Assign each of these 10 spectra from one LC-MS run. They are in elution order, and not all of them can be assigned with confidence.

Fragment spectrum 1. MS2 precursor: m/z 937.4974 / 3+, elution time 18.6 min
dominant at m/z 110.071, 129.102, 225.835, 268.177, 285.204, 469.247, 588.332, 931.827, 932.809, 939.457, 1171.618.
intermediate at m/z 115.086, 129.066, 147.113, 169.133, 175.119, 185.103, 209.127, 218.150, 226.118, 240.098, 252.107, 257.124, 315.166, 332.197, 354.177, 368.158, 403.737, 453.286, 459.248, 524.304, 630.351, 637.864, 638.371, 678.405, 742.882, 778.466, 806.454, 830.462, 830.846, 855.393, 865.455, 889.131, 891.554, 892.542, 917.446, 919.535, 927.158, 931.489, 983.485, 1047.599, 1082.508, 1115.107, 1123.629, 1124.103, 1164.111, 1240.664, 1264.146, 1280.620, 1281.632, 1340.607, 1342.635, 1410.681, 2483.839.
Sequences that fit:
1. KRPAPQQIQQVQQQAVQNRN(deam)HNAK [70%]
2. KRPAPQQIQQVQQQAVQN(deam)RNHNAK [10%]
3. KRPAPQQIQQVQQQAVQ(deam)NRNHNAK [5%]
4. KRPAPQQIQQVQQQ(deam)AVQNRNHNAK [5%]
The doubt is over which residue is modified.
Ions assigned (best match): 147.113 y1, 218.150 y2, 332.197 y3, 469.247 y4, 1280.620 y11, 285.204 b2, 453.286 b4, 678.405 b6, 806.454 b7, 403.737 b7^2+, 919.535 b8, 1047.599 b9, 524.304 b9^2+, 588.332 b10^2+, 637.864 b11^2+, 865.455 b15^2+, 1171.618 b20^2+, 129.102 y1-H2O, 315.166 y3-NH3, 268.177 b2-NH3, 778.466 a7, 931.489 prec-H2O^3+, 931.827 prec-NH3^3+, 354.177 int. PQQ, 110.071 imm(H), 638.371 b11^2+ iso1, 1281.632 y11 iso1

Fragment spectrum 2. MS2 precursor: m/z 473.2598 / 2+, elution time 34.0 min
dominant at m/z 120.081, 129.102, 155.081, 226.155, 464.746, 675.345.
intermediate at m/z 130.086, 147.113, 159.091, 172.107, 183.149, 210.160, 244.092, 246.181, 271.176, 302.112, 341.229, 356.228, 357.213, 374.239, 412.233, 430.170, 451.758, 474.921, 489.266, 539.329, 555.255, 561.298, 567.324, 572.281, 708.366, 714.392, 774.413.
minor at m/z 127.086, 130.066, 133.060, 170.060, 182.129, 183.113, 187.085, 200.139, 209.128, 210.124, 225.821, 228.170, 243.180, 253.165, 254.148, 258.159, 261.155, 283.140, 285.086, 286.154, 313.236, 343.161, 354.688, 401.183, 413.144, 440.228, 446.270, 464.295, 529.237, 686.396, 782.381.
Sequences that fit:
1. (carb)-KVWDQVK [90%]
Mass error: -3.1 ppm
Ions assigned: 147.113 y1, 246.181 y2, 374.239 y3, 489.266 y4, 675.345 y5, 774.413 y6, 172.107 b1, 271.176 b2, 572.281 b4, 129.102 y1-H2O, 130.086 y1-NH3, 228.170 y2-H2O, 356.228 y3-H2O, 357.213 y3-NH3, 253.165 b2-H2O, 254.148 b2-NH3, 440.228 b3-NH3, 555.255 b4-NH3, 782.381 b6-NH3, 243.180 a2, 464.746 prec-NH3^2+, 244.092 int. DQ, 258.159 int. VW-CO, 286.154 int. VW, 302.112 int. WD, 343.161 int. DQV, 401.183 int. VWD, 430.170 int. WDQ, 529.237 int. VWDQ, 159.091 imm(W)

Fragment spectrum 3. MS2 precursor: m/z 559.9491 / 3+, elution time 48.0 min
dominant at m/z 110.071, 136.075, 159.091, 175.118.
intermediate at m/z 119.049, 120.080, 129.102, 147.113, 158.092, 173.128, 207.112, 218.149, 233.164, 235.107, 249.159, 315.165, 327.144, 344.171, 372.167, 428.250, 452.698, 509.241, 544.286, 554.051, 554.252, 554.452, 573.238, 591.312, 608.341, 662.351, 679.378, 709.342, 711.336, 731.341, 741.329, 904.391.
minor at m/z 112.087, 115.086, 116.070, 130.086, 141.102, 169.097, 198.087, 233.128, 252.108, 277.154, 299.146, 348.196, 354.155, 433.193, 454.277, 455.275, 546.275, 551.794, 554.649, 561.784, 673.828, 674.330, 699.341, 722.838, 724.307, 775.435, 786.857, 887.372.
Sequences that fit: no confident match

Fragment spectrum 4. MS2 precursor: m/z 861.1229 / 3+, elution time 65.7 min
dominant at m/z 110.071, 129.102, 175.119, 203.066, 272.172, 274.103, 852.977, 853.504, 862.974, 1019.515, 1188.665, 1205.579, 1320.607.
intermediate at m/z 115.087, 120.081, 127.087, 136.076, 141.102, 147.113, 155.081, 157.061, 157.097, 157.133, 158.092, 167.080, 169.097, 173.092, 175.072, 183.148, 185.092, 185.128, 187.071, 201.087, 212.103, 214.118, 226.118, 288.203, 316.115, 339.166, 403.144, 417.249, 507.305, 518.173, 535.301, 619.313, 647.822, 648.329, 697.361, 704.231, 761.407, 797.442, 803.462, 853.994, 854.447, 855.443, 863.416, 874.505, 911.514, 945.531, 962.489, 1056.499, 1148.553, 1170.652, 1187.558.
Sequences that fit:
1. K(carb)KVEHEISEGNVATAAAAALASAATK [40%]
2. something unlisted [60%]
Ions assigned: 147.113 y1, 803.462 y9, 874.505 y10, 945.531 y11, 1188.665 y14, 647.822 b11^2+, 697.361 b12^2+, 854.447 b16^2+, 129.102 y1-H2O, 1170.652 y14-H2O, 855.443 prec-NH3^3+, 110.071 imm(H), 648.329 b11^2+ iso1

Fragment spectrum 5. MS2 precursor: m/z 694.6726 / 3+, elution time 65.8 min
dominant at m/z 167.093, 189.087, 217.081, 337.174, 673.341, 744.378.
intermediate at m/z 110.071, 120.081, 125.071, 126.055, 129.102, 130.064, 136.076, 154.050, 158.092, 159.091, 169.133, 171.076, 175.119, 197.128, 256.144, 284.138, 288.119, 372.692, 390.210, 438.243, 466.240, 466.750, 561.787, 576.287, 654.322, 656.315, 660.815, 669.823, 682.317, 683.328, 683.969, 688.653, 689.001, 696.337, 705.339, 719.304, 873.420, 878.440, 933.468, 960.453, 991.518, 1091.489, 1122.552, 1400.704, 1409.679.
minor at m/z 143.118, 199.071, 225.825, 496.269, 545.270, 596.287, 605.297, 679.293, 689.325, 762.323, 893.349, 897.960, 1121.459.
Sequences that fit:
1. SEASLH(cam)PVLMSEAPWNTR [70%]
2. something unlisted [30%]
Ions assigned: 175.119 y1, 390.210 y3, 576.287 y4, 673.341 y5, 337.174 y5^2+, 744.378 y6, 372.692 y6^2+, 873.420 y7, 960.453 y8, 1091.489 y9, 1400.704 y12, 897.960 y15^2+, 933.468 y16^2+, 217.081 b2, 288.119 b3, 682.317 b6, 878.440 b8, 991.518 b9, 496.269 b9^2+, 1122.552 b10, 561.787 b10^2+, 605.297 b11^2+, 669.823 b12^2+, 1409.679 b13, 705.339 b13^2+, 158.092 y1-NH3, 656.315 y5-NH3, 199.071 b2-H2O, 596.287 b11-H2O^2+, 660.815 b12-H2O^2+, 696.337 b13-H2O^2+, 189.087 a2, 654.322 a6, 689.001 prec-NH3^3+, 169.133 int. PV-CO, 197.128 int. PV, 256.144 int. PW-CO, 284.138 int. PW, 466.240 int. ASLH(cam), 110.071 imm(H), 159.091 imm(W)

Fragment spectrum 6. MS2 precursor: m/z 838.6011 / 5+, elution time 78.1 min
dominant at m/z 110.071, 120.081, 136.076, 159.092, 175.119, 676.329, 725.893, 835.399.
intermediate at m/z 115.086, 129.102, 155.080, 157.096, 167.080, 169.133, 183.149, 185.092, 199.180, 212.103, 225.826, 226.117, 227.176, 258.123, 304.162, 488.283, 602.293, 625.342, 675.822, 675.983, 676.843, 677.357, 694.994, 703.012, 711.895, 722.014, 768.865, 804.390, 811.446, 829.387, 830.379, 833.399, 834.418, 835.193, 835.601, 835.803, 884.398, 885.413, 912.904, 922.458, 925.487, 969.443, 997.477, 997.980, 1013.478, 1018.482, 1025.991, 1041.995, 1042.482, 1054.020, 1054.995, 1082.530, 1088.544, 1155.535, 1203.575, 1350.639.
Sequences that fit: not identified

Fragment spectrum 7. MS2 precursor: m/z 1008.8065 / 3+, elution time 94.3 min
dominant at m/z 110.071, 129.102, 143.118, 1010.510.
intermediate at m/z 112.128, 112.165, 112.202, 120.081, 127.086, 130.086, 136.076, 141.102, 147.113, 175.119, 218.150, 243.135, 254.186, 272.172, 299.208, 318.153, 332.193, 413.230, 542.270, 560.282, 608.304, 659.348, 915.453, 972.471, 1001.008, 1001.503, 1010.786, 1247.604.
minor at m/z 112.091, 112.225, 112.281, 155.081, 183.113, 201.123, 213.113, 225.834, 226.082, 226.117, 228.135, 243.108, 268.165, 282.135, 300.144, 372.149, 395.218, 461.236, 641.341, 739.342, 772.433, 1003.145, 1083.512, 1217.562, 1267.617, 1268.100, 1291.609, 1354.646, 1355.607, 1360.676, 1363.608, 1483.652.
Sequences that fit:
1. LK(cam)NQEYETLDHLEC(cam)DLNLMFENAK [25%]
2. (cam)-LKNQEYETLDHLEC(cam)DLNLMFENAK [15%]
3. something unlisted [60%]
The doubt is over which residue is modified.
Ions assigned (best match): 147.113 y1, 218.150 y2, 332.193 y3, 461.236 y4, 608.304 y5, 739.342 y6, 1483.652 y12, 1363.608 y22^2+, 299.208 b2, 1291.609 b10, 129.102 y1-H2O, 130.086 y1-NH3, 201.123 y2-NH3, 141.102 b2-H2O^2+, 372.149 int. NQE, 110.071 imm(H), 120.081 imm(F), 136.076 imm(Y)

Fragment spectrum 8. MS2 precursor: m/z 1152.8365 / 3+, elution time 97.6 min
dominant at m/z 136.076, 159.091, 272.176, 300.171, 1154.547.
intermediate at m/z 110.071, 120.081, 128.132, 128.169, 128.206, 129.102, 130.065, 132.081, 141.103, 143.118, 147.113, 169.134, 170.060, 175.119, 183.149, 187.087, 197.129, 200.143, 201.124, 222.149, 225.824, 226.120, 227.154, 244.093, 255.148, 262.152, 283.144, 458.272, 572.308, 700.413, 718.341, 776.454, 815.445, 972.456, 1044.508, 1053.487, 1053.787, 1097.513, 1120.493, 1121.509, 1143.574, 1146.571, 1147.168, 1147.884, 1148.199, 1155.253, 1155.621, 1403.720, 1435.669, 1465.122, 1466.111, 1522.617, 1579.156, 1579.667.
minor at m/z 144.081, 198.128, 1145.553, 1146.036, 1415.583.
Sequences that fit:
1. WILDTD(-h2o)TFNEWMNEEDYEVNDDKNPVSR [10%]
2. WILDT(-h2o)DTFNEWMNEEDYEVNDDKNPVSR [10%]
3. WILDTDT(-h2o)FNEWMNEEDYEVNDDKNPVSR [10%]
4. WILDTDTFNE(-h2o)WMNEEDYEVNDDKNPVSR [5%]
5. something unlisted [65%]
The doubt is over which residue is modified.
Ions assigned (best match): 175.119 y1, 262.152 y2, 458.272 y4, 572.308 y5, 700.413 y6, 815.445 y7, 1044.508 y9, 1143.574 y10, 1435.669 y12, 718.341 y12^2+, 1120.493 y18^2+, 1465.122 y24^2+, 1522.617 y25^2+, 1579.156 y26^2+, 300.171 b2, 272.176 a2, 1147.168 prec-NH3^3+, 120.081 imm(F), 136.076 imm(Y), 159.091 imm(W), 1579.667 y26^2+ iso1

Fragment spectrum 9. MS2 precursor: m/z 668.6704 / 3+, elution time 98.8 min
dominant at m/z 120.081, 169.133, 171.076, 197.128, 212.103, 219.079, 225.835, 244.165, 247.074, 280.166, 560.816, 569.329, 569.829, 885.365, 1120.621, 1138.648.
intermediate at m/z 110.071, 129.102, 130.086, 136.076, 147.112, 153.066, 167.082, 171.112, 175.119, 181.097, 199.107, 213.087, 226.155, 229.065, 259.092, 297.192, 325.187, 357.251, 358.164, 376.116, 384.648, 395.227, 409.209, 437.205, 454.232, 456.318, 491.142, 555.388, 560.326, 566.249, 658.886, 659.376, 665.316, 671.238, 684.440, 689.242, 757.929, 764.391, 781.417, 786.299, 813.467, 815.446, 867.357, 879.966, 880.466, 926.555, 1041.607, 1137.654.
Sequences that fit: unknown

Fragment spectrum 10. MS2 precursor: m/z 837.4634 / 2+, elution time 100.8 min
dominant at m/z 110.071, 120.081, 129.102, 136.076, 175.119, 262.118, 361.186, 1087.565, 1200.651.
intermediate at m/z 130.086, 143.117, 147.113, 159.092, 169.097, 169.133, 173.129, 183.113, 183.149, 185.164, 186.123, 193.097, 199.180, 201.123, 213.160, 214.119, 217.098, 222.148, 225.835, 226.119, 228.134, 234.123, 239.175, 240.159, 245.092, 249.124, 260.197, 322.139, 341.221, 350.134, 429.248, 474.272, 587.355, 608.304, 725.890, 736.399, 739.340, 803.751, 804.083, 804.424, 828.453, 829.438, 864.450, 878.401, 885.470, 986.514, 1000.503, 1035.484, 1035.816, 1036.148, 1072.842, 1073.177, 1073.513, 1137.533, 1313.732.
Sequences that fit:
1. FNVLLTTYE(cam)YIIK [35%]
2. something unlisted [65%]
Ions assigned: 147.113 y1, 260.197 y2, 885.470 y6, 986.514 y7, 1087.565 y8, 1200.651 y9, 1313.732 y10, 262.118 b2, 361.186 b3, 474.272 b4, 587.355 b5, 129.102 y1-H2O, 130.086 y1-NH3, 245.092 b2-NH3, 234.123 a2, 828.453 prec-H2O^2+, 185.164 int. VL-CO, 186.123 int. NV-CO, 213.160 int. VL, 214.119 int. NV, 322.139 int. YE(cam)-CO, 350.134 int. YE(cam), 120.081 imm(F), 136.076 imm(Y)

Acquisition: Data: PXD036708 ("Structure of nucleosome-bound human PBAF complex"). Derived from Homo sapiens. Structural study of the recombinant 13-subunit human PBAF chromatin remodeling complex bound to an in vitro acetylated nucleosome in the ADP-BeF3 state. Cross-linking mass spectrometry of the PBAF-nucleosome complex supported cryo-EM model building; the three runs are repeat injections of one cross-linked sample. Sample details: strain: Expi293F; material: purified recombinant PBAF complex bound to acetylated nucleosome; treatment: DSS cross-linking with ADP-BeF3. Digestion protease: trypsin. Instrument: Q Exactive, HCD.